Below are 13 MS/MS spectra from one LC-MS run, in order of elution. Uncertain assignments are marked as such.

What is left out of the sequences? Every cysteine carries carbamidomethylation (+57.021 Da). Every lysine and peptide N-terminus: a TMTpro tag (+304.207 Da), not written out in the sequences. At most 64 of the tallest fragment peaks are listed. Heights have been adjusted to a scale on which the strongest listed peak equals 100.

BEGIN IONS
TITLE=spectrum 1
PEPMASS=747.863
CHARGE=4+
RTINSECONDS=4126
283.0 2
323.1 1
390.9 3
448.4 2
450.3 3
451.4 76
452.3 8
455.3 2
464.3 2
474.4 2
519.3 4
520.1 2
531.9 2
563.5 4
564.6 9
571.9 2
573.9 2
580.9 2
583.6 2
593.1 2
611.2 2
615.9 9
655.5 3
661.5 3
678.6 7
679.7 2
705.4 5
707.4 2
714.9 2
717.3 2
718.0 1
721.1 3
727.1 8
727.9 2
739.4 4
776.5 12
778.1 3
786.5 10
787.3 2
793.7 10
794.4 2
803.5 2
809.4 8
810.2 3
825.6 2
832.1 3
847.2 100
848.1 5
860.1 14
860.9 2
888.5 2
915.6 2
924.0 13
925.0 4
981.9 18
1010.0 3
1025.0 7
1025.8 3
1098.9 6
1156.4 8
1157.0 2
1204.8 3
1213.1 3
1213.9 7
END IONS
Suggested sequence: ERW(+3.99)EQGQADYM(+15.99)GADSFDNIK [probable, 85%]; else anything else [outside chance, 15%]
Peak annotations: 451.4 is y(1) | 564.6 is y(2) | 283.0 is y(2)(2+) | 678.6 is y(3) | 793.7 is y(4) | 1213.9 is y(8) | 390.9 is b(3)(2+) | 786.5 is b(10)(2+) | 860.1 is b(11)(2+) | 888.5 is b(12)(2+) | 924.0 is b(13)(2+) | 981.9 is b(14)(2+) | 1156.4 is b(17)(2+) | 1213.1 is b(18)(2+) | 776.5 is y(4)-NH3 | 452.3 is y(1) M+1 | 679.7 is y(3) M+1

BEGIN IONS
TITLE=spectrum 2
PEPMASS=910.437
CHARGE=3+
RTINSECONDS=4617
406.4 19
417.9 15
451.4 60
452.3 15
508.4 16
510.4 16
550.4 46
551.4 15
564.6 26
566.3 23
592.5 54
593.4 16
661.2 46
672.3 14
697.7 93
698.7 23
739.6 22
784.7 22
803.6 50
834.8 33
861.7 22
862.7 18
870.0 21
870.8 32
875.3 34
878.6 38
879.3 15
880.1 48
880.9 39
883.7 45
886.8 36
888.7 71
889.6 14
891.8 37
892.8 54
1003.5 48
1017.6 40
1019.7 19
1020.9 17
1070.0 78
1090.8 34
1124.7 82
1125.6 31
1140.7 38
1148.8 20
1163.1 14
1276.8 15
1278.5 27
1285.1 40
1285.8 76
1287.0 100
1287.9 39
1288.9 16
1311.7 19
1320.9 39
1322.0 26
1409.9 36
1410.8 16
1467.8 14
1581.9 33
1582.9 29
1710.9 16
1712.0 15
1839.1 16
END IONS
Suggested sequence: TGEPCCDWVGDEGAGHFVK [secure, 99%]
Peak annotations: 451.4 is y(1) | 550.4 is y(2) | 697.7 is y(3) | 834.8 is y(4) | 417.9 is y(4)(2+) | 891.8 is y(5) | 1019.7 is y(7) | 510.4 is y(7)(2+) | 1148.8 is y(8) | 1320.9 is y(10) | 661.2 is y(10)(2+) | 803.6 is y(12)(2+) | 1020.9 is y(15)(2+) | 1070.0 is y(16)(2+) | 406.4 is b(1) | 592.5 is b(3) | 1124.7 is b(7) | 1409.9 is b(9) | 1581.9 is b(11) | 1710.9 is b(12) | 1090.8 is b(17)(2+) | 452.3 is y(1) M+1 | 551.4 is y(2) M+1 | 593.4 is b(3) M+1 | 698.7 is y(3) M+1 | 1125.6 is b(7) M+1 | 1322.0 is y(10) M+1 | 1410.8 is b(9) M+1 | 1582.9 is b(11) M+1 | 1712.0 is b(12) M+1

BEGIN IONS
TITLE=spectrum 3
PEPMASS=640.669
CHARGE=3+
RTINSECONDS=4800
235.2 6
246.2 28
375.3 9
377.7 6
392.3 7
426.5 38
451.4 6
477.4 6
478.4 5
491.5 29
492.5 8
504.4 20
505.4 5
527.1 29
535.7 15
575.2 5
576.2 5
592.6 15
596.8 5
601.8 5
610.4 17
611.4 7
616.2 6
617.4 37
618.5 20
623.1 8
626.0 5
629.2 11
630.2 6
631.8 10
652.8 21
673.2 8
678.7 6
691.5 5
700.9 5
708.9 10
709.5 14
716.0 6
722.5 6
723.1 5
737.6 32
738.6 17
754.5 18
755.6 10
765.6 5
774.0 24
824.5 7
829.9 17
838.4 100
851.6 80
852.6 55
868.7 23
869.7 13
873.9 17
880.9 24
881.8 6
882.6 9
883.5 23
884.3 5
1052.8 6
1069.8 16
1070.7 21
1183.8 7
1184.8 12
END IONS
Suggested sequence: no reliable match

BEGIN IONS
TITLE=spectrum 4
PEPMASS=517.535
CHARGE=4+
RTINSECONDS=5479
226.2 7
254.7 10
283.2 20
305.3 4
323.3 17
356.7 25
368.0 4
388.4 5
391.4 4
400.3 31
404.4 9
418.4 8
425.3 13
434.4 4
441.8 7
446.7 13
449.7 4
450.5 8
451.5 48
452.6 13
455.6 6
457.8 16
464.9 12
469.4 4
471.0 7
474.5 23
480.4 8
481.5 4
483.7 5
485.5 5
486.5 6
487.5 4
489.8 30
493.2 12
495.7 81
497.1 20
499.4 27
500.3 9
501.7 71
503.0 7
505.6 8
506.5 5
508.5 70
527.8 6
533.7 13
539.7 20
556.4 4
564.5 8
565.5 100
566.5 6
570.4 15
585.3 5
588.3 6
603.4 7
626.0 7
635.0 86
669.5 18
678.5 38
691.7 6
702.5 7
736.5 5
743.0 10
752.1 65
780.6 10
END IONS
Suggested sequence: FLREW(+3.99)VESM(+15.99)GGK [favoured, 80%]; else anything else [outside chance, 20%]
Peak annotations: 451.5 is y(1) | 508.5 is y(2) | 400.3 is y(5)(2+) | 464.9 is y(6)(2+) | 539.7 is y(11)(3+) | 570.4 is b(6)(2+) | 635.0 is b(7)(2+) | 678.5 is b(8)(2+) | 780.6 is b(10)(2+) | 434.4 is y(1)-NH3 | 669.5 is b(8)-H2O(2+) | 565.5 is y(3) or b(2) | 743.0 is b(9)-H2O(2+) or y(10)-H2O(2+) | 752.1 is y(10)(2+) or b(9)(2+) | 452.6 is y(1) M+1

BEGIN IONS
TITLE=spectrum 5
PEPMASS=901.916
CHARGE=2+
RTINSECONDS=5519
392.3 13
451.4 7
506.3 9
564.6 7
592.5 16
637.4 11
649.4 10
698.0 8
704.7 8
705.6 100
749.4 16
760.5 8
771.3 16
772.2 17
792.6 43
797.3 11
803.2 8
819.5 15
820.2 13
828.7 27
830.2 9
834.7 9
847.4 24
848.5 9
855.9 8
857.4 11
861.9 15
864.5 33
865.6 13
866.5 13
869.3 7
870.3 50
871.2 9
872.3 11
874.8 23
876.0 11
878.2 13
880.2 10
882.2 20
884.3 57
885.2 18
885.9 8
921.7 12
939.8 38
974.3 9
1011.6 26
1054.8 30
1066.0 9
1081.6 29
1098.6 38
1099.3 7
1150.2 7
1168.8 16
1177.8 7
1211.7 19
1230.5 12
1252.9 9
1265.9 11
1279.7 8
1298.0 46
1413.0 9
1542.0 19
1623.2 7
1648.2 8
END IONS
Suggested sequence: SSLLSFDNEDENE [secure, 99%]
Peak annotations: 506.3 is y(4) | 749.4 is y(6) | 864.5 is y(7) | 1011.6 is y(8) | 1098.6 is y(9) | 1211.7 is y(10) | 592.5 is b(3) | 705.6 is b(4) | 792.6 is b(5) | 939.8 is b(6) | 1054.8 is b(7) | 1168.8 is b(8) | 1298.0 is b(9) | 1413.0 is b(10) | 1542.0 is b(11) | 847.4 is y(7)-NH3 | 1081.6 is y(9)-NH3 | 921.7 is b(6)-H2O | 451.4 is a(2) | 564.6 is a(3) | 848.5 is y(7)-NH3 M+1 | 865.6 is y(7) M+1

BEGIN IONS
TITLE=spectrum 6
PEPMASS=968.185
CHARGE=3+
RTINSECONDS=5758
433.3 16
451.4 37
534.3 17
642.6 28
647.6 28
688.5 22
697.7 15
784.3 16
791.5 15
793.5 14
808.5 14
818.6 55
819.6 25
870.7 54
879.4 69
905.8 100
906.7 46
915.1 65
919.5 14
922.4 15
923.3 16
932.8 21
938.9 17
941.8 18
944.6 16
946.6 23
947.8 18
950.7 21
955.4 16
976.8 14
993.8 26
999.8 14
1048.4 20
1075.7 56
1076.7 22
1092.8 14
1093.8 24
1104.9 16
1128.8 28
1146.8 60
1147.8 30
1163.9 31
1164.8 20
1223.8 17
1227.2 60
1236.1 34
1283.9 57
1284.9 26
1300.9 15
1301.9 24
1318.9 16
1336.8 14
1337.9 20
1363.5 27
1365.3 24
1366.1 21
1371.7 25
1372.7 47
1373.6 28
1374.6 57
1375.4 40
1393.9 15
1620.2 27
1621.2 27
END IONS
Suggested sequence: unassigned

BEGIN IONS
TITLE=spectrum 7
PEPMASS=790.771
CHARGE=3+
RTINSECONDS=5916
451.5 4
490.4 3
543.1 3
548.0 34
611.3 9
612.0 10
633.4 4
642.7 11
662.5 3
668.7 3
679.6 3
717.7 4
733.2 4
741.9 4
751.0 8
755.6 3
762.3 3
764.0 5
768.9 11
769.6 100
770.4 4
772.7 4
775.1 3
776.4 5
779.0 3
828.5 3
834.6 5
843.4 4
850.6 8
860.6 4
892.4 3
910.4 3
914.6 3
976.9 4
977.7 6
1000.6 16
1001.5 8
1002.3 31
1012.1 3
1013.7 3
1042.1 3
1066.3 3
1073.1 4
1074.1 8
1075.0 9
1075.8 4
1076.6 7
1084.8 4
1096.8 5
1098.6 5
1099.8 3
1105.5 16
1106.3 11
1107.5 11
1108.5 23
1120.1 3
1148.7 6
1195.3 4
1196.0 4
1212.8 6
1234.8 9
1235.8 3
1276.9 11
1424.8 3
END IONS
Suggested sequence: LKEDQPW(+31.99)M(+15.99)VIEGIR [probable, 85%]; else anything else [outside chance, 15%]
Peak annotations: 1148.7 is y(9) | 1276.9 is y(10) | 850.6 is b(2) | 548.0 is b(4)(2+) | 612.0 is b(5)(2+) | 769.6 is b(7)(2+) | 1013.7 is b(11)(2+) | 1042.1 is b(12)(2+)

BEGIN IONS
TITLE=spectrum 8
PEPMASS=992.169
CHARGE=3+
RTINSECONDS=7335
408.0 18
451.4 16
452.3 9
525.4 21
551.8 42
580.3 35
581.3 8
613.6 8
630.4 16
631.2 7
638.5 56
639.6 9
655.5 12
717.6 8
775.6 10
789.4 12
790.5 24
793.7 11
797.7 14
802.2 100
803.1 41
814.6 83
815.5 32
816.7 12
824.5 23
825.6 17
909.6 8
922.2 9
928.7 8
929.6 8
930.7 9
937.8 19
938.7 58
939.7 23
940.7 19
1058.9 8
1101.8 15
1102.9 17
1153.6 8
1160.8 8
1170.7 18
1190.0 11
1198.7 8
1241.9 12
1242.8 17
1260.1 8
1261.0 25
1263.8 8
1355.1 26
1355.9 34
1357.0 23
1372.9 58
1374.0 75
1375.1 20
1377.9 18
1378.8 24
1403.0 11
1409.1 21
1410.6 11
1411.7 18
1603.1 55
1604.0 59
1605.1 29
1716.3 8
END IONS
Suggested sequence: GYIWNYGTLPQTW(+31.99)EDPHEK [probable, 85%]; else anything else [outside chance, 15%]
Peak annotations: 451.4 is y(1) | 580.3 is y(2) | 717.6 is y(3) | 814.6 is y(4) | 408.0 is y(4)(2+) | 929.6 is y(5) | 1377.9 is y(8) | 1603.1 is y(10) | 802.2 is y(10)(2+) | 1716.3 is y(11) | 937.8 is y(13)(2+) | 525.4 is b(2) | 638.5 is b(3) | 824.5 is b(4) | 938.7 is b(5) | 1101.8 is b(6) | 1372.9 is b(9) | 928.7 is y(13)-H2O(2+) | 1241.9 is b(8)-H2O | 790.5 is b(11)-H2O(2+) | 581.3 is y(2) M+1 | 639.6 is b(3) M+1 | 815.5 is y(4) M+1 | 939.7 is b(5) M+1 | 1604.0 is y(10) M+1

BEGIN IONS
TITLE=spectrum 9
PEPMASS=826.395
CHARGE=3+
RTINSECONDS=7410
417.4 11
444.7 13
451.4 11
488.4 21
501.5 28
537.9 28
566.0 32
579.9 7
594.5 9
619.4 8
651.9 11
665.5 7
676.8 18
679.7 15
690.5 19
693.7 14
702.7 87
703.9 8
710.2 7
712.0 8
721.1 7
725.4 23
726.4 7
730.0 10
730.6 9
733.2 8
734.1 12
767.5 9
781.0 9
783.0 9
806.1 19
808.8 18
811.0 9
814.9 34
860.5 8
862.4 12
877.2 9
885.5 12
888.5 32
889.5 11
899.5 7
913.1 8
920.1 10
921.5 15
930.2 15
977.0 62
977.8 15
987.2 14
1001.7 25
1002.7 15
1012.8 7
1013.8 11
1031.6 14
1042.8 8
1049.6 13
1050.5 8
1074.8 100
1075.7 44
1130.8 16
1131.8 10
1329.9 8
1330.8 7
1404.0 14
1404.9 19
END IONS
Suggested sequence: ASMMYLEN(+0.98)GTPDTAAMALER [probable, 95%]
Peak annotations: 417.4 is y(3) | 488.4 is y(4) | 619.4 is y(5) | 690.5 is y(6) | 862.4 is y(8) | 1074.8 is y(10) | 537.9 is y(10)(2+) | 877.2 is y(16)(2+) | 594.5 is b(3) | 725.4 is b(4) | 888.5 is b(5) | 1001.7 is b(6) | 1130.8 is b(7) | 566.0 is b(7)(2+) | 1404.0 is b(10) | 702.7 is b(10)(2+) | 808.8 is b(12)(2+) | 930.2 is b(15)(2+) | 1329.9 is y(13)-H2O | 665.5 is y(13)-H2O(2+) | 1042.8 is y(19)-H2O(2+) | 693.7 is b(10)-H2O(2+) | 885.5 is b(14)-H2O(2+) | 726.4 is b(4) M+1 | 889.5 is b(5) M+1 | 1002.7 is b(6) M+1 | 1075.7 is y(10) M+1 | 1131.8 is b(7) M+1

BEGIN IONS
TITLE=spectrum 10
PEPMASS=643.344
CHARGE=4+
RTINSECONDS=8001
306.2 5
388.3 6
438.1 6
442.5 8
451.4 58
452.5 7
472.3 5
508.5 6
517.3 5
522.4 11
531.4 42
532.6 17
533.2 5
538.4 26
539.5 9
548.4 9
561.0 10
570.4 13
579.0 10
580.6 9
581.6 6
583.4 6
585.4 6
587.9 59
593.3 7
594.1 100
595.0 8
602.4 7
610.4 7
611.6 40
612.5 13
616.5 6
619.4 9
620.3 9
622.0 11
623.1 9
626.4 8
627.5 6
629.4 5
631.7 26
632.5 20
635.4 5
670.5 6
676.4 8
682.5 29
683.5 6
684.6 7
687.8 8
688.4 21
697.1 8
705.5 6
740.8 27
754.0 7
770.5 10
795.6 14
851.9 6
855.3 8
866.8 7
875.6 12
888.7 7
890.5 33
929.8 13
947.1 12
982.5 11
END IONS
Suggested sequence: unknown

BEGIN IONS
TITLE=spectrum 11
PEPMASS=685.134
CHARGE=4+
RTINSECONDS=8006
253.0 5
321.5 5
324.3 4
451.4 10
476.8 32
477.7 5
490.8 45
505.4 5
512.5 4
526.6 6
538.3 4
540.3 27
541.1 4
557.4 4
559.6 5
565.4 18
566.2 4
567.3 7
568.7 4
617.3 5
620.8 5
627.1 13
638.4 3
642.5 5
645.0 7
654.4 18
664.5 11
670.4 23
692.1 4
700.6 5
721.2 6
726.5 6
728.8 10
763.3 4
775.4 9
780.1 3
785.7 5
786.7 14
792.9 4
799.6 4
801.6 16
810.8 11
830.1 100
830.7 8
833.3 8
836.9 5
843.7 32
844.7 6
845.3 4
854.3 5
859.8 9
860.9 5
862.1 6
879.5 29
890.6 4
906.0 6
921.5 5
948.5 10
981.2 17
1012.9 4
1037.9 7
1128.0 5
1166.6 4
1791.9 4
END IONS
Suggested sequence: no peptide assigned

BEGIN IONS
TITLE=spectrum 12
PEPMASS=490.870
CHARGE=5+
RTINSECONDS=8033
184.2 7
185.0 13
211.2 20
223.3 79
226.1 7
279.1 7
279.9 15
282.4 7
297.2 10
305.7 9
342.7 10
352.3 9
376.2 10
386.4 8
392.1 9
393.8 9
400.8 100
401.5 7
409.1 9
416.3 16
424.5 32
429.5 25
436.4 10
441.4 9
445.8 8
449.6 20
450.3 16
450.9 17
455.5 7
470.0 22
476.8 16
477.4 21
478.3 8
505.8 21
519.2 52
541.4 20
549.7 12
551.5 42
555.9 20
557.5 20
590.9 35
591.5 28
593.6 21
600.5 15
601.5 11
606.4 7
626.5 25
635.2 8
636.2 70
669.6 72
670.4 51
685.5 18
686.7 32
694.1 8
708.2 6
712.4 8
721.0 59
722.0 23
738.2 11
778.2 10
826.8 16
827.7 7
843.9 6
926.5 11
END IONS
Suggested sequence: N(+0.98)HQDPLAVAYHLIIDNRR [probable, 90%]
Peak annotations: 223.3 is y(3)(2+) | 393.8 is y(6)(2+) | 450.3 is y(7)(2+) | 600.5 is y(9)(2+) | 636.2 is y(10)(2+) | 424.5 is y(10)(3+) | 721.0 is y(12)(2+) | 551.5 is y(14)(3+) | 279.1 is b(2)(2+) | 505.8 is b(6)(2+) | 541.4 is b(7)(2+) | 590.9 is b(8)(2+) | 626.5 is b(9)(2+) | 708.2 is b(10)(2+) | 669.6 is b(15)(3+) | 400.8 is b(4)(2+) or y(9)(3+) | 685.5 is y(11)(2+) or b(3)

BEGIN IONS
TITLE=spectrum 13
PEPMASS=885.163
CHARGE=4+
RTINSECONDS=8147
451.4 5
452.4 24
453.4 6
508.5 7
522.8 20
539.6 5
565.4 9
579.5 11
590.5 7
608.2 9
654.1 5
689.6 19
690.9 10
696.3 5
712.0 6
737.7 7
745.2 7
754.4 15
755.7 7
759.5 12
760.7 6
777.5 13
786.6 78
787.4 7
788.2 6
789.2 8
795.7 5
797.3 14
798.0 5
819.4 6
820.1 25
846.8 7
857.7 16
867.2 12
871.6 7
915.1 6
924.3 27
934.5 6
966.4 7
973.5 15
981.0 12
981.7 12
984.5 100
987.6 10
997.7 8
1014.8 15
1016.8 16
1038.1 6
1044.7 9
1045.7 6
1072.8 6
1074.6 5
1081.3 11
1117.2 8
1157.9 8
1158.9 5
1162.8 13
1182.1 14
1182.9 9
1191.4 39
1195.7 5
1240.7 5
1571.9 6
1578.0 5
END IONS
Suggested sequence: unknown

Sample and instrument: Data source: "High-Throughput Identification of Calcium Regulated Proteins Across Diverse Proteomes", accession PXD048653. The origin of the sample is Homo sapiens. Sample conditions: strain: HEK293T; material: cell lysate, soluble fraction after heating; treatment: thermal gradient 42-62 °C (PISA). The digesting enzyme was trypsin. The measurements used Orbitrap Eclipse as the mass spectrometer and CID for fragmentation. Fragment tolerance: 0.5 m/z.